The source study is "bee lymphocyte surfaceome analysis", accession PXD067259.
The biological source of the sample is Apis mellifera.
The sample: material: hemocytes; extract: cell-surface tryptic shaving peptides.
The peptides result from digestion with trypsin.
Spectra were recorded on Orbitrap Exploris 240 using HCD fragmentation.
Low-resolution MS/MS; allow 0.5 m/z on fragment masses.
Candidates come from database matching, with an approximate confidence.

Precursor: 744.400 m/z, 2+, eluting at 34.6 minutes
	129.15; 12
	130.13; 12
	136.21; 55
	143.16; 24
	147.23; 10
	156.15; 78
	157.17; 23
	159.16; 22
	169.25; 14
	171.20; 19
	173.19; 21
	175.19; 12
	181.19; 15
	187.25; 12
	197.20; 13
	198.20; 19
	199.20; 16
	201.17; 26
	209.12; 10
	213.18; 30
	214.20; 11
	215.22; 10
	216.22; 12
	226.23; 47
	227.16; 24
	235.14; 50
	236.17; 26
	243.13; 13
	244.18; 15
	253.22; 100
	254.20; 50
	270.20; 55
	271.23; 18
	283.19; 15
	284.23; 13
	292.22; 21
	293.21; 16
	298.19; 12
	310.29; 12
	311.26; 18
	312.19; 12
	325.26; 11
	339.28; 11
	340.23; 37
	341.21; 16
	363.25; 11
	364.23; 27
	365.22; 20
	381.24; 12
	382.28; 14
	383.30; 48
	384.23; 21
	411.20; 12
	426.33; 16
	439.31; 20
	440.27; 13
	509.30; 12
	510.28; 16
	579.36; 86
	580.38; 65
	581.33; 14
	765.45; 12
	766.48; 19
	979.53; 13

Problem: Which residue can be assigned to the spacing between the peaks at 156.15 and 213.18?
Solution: gap=57.03; residue=glycine (G); residue mass=57.02

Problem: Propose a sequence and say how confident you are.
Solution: GLNPQNVSVPVIGGH, 99%

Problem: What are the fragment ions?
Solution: {"a2": 143.16, "y1": 156.15, "b2": 171.20, "y2": 213.18, "y3": 270.20, "b4-H2O": 364.23, "b4": 382.28, "y4": 383.30, "b5": 510.28, "y6": 579.36, "y8": 765.45}

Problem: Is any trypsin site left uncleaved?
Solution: The peptide contains none.

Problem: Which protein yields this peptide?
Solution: Malate dehydrogenase (408950, A0A7M7R6T1), residues 189 to 203.

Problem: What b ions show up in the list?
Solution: b2, b4 and b5.